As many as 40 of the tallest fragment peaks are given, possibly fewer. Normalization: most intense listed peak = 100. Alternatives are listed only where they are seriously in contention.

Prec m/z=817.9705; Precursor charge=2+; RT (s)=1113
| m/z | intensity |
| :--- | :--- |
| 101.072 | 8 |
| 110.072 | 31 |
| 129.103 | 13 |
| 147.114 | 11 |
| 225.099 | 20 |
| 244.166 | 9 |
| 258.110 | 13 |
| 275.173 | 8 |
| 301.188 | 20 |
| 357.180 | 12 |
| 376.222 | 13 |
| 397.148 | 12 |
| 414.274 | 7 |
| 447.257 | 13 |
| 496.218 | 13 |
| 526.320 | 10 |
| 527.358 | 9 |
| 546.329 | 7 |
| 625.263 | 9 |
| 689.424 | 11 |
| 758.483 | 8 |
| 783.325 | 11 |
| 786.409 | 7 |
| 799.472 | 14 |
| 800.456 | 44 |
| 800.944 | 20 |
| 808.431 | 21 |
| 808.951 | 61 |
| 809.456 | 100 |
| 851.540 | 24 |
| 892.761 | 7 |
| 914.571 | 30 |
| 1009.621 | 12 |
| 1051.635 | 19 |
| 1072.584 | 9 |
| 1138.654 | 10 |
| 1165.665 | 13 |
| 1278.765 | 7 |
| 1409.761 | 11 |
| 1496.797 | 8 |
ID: QEVLNHGVVIVATGAK
Confidence: 99%
PTMs: none; Chemical formula: C72H123N21O22; Matched intensity: 49%; Source protein: Dihydroprymidine dehydrogenase domain II, 4Fe-4S cluster (DEACI_4127, A0A8S0WRH5); Position in protein: 1155-1170; Species: Acididesulfobacillus acetoxydans
Peak labels: a1 101.072; imm H 110.072; y1-18 129.103; y1 147.114; b2 258.110; y3 275.173; b3 357.180; y4 376.222; y5 447.257; y11^2+ 526.320; y6 546.329; y14^2+ 689.424; y8 758.483; precursor-17^2+ 809.456; y10 914.571; y11 1051.635; b10-17 1072.584; y12 1165.665; y13 1278.765

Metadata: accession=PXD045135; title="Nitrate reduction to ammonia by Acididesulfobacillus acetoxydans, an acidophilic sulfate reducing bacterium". The material is from Acididesulfobacillus acetoxydans. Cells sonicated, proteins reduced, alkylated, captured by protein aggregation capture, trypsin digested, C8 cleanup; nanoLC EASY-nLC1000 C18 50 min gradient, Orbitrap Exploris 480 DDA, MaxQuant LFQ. Experimental condition: strain: DSM 29876; material: cells; medium: anoxic basal medium with glycerol and yeast extract; time: mid-exponential phase; treatment: sulfate as electron acceptor (20 mM sulfate). Digestion protease: trypsin. Spectra were recorded on Orbitrap Exploris 480 using HCD fragmentation.